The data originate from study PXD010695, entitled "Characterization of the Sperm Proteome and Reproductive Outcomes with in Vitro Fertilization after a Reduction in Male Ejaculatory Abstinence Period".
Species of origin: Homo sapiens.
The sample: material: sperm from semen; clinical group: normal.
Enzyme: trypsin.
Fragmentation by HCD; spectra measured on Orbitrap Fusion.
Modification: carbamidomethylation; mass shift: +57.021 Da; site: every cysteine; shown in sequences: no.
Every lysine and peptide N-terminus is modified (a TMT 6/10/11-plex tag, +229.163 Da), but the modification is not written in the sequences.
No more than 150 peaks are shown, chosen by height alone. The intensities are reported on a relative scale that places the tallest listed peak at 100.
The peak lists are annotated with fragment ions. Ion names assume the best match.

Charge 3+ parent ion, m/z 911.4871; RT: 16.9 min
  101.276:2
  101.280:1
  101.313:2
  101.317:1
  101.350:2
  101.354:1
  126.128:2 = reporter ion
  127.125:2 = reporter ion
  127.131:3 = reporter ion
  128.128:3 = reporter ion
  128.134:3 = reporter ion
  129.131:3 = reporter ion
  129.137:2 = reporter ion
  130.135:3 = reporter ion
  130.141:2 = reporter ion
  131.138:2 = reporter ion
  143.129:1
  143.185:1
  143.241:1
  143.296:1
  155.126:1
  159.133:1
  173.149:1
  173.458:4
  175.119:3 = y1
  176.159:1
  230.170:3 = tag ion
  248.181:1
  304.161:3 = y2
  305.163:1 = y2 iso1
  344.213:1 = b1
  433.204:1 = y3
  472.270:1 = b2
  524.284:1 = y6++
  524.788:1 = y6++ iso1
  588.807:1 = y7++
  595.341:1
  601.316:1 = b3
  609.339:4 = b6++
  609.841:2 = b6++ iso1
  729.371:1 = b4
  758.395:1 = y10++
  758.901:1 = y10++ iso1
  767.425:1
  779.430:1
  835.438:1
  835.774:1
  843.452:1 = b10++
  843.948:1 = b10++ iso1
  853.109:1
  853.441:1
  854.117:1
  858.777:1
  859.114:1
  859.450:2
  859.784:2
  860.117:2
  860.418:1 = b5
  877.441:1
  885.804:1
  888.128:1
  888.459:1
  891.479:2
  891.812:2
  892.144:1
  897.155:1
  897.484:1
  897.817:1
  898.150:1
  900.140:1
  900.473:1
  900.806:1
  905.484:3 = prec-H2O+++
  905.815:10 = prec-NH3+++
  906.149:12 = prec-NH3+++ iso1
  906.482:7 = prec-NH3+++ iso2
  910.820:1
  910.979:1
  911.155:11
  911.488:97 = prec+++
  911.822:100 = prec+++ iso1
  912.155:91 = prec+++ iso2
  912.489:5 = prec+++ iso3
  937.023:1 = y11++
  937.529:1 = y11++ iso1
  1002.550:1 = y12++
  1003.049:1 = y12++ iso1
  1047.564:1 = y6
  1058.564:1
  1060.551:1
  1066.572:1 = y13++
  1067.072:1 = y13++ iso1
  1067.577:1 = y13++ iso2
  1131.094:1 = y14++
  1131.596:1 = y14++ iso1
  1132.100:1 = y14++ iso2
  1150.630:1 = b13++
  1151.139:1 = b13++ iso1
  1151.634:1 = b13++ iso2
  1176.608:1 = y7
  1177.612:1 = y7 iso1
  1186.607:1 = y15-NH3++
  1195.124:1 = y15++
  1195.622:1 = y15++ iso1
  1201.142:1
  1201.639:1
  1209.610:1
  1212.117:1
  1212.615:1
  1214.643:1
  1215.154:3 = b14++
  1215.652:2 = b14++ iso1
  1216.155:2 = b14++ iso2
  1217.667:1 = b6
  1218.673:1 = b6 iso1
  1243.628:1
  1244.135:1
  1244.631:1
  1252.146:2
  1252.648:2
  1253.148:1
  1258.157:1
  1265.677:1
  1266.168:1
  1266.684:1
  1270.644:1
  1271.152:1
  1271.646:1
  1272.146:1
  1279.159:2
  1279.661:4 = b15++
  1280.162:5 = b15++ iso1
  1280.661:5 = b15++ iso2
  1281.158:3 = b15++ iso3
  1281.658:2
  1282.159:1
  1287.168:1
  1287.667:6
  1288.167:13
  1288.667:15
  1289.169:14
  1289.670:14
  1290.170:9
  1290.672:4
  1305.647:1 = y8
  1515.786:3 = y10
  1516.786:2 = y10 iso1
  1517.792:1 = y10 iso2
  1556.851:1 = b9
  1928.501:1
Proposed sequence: NQEQMKPLEEKQEEER (confidence 0.99)
Mass error: -0.9 ppm; Explained intensity: 74%; Cleavages seen: 12 of 15; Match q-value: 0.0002; Species: Homo sapiens